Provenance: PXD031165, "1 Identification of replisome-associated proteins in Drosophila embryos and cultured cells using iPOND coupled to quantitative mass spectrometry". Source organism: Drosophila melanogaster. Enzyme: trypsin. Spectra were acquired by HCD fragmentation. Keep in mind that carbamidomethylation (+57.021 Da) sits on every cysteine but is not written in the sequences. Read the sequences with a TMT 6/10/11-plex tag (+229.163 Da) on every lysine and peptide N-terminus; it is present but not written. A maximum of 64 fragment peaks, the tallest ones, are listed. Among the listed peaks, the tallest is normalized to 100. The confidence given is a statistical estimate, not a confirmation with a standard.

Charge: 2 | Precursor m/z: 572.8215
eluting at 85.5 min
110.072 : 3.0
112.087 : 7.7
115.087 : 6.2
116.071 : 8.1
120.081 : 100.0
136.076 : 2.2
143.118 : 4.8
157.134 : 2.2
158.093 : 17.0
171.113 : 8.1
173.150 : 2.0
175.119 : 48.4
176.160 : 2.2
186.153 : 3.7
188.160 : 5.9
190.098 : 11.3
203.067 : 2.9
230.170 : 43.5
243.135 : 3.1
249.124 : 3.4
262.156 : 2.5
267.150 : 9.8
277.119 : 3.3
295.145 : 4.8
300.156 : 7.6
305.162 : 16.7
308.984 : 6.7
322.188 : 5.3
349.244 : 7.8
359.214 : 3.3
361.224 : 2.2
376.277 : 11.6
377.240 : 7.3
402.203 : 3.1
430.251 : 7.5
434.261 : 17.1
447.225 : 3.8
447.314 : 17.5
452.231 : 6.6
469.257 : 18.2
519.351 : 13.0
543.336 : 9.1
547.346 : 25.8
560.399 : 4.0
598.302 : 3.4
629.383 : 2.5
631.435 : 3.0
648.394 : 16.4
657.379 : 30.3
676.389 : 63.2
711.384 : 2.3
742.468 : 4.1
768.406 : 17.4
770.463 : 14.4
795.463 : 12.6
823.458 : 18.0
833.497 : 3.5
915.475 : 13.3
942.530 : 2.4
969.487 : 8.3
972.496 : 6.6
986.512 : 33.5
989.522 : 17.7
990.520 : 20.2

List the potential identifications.
FGLEFFR
Estimated confidence: near certain
Also possible: none

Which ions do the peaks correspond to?
112.087 = R-NH3 immonium, 120.081 = F immonium, 143.118 = internal-GL-CO, 158.093 = y1-NH3, 171.113 = internal-GL, 175.119 = y1, 230.170 = whole tag, 243.135 = internal-LE, 249.124 = internal-EF-CO, 267.150 = internal-FF-CO, 277.119 = internal-EF, 295.145 = internal-FF, 300.156 = internal-GLE, 305.162 = y2-NH3, 322.188 = y2, 349.244 = a1, 377.240 = b1, 434.261 = b2, 447.225 = internal-GLEF, 452.231 = y3-NH3, 469.257 = y3, 519.351 = a3, 547.346 = b3, 598.302 = y4, 648.394 = a4, 676.389 = b4, 711.384 = y5, 768.406 = y6, 795.463 = a5, 823.458 = b5

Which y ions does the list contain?
y1, y2, y3, y4, y5 and y6.

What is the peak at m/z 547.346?
The peak at m/z 547.346 is b3: the first 3 residues (FGL), charge 1+.